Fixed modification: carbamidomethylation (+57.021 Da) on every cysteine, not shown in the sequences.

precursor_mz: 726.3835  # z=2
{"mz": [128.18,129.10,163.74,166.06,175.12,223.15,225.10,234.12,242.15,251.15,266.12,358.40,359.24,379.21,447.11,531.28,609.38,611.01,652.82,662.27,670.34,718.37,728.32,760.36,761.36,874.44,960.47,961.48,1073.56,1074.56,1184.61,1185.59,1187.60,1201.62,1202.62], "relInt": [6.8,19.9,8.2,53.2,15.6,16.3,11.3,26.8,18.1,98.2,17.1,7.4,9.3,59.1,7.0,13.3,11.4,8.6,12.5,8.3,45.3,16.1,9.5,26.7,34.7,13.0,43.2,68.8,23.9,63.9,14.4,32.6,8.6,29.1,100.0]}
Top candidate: IHQISLGGDEK[+27.9949]AR
How sure: very likely
Modified residues: formylation on K11
Elemental formula: C61H102N20O21
Mass error: -0.3 ppm
Share of listed intensity explained: 34%
Identified fragments: y1+ at 175.12, y4+ at 531.28, y7+ at 760.36, y9+ at 960.47, y10+ at 1073.56, y11+ at 1201.62, b2+ at 251.15, b3+ at 379.21, a2+ at 223.15

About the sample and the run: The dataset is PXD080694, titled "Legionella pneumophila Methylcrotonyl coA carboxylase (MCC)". Organisms in this study: Legionella pneumophila subsp. pneumophila and Legionella pneumophila subsp. pneumophila str. Philadelphia 1. Sample details: strain: Philadelphia 1 (ATCC 33152); extract: StrepXT affinity purification, SDS-PAGE gel band. enzyme=trypsin. Tandem mass spectra were obtained on Orbitrap Exploris 240.